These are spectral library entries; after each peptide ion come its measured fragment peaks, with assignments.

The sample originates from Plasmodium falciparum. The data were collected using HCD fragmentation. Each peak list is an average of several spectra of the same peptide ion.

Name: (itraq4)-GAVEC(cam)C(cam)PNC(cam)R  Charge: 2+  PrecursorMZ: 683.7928
159.951 <2977>
173.525 <1793>
174.134 <1792> [a1]
175.118 <1771> [y1]
187.945 <2787>
202.129 <2786> [b1]
207.031 <1728>
212.103 <1630>
221.083 <4001>
245.172 <1899> [a2]
273.166 <3462> [b2]
281.049 <1736>
291.214 <9732>
341.019 <6675>
344.242 <6847> [a3]
355.068 <1994>
359.027 <4295>
372.235 <5070> [b3]
388.231 <2299>
405.257 <4665>
426.638 <1560>
426.674 <2399>
448.234 <3038>
448.887 <1680>
458.663 <1796>
465.240 <1603>
481.702 <1611>
501.280 <6841> [b4]
502.233 <2195>
512.197 <1579>
522.634 <1801>
529.216 <2768> [y4-NH3]
530.258 <1997>
539.631 <2762>
546.244 <9183> [y4]
558.652 <1624>
559.131 <1884>
617.271 <2851>
625.790 <2928>
634.299 <1731>
634.799 <7652>
635.363 <2873>
638.288 <2195>
639.875 <1889>
640.359 <4087>
646.784 <1683>
647.287 <10000>
651.841 <3184>
660.838 <3287>
661.369 <2720>
663.335 <1978>
674.838 <4608>
675.279 <3421> [prec-NH3++]
675.830 <2631>
706.271 <2923> [y5]
730.323 <2229>
749.406 <1741>
821.339 <2275> [b6]
866.307 <5239> [y6]
883.480 <2013>
995.354 <5683> [y7]
1057.048 <1552>
1222.469 <2604>
1644.279 <1596>
Chance of being right: 99%